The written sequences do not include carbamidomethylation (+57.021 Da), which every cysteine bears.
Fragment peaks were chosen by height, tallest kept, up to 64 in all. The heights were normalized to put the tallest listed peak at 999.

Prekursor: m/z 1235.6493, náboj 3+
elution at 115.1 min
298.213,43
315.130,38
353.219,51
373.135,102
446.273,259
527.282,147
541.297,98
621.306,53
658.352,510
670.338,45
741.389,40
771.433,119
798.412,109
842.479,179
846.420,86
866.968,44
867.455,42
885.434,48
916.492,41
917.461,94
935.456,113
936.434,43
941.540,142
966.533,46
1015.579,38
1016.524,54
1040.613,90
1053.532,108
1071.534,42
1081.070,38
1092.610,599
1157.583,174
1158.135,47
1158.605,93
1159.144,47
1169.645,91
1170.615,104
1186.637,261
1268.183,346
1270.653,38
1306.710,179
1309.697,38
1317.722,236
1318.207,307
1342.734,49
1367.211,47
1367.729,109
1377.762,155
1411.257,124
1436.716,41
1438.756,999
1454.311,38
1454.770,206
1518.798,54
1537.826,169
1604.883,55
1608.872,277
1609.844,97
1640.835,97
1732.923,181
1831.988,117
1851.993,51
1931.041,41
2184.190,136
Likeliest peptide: ILAQDEQSSVVYGMPGVVVGANLAHEVVALPDLASR
Reliability: confident
Monoisotopic mass: 3703.9243 Da
Matched intensity: 55%
Bonds covered: 24 of 35
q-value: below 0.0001
Source protein: Protein-glutamate methylesterase/protein-glutamine glutaminase 4 (cheB4, Q1CX06)
Fragment ions:
1092.61 y22(2+)
658.35 y6
1268.18 y25(2+)
1186.64 y24(2+)
446.27 y4
1317.72 y26(2+)
1732.92 y17
1306.71 y12
842.48 y8
1377.76 y13
941.54 y9
2184.19 y22
771.43 y7
1831.99 y18
798.41 b7
1053.53 b10-H2O
1170.62 b11
373.14 QDE internal
541.30 b5
1169.65 y11
1040.61 y10
1604.88 y15
353.22 PGVV internal
885.43 b8
1158.14 y23(2+)
670.34 b6
866.97 y17(2+)
298.21 b3
1071.53 b10
916.49 y18(2+)
1931.04 y19
315.13 AQD internal
1015.58 y20(2+)

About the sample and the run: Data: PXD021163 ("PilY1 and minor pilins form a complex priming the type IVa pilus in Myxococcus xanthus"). Source species: Myxococcus xanthus DK 1622. Recorded for this sample: strain: DK1622 derivative. Peptides were produced with trypsin as the protease. Note that the instrument was Q Exactive.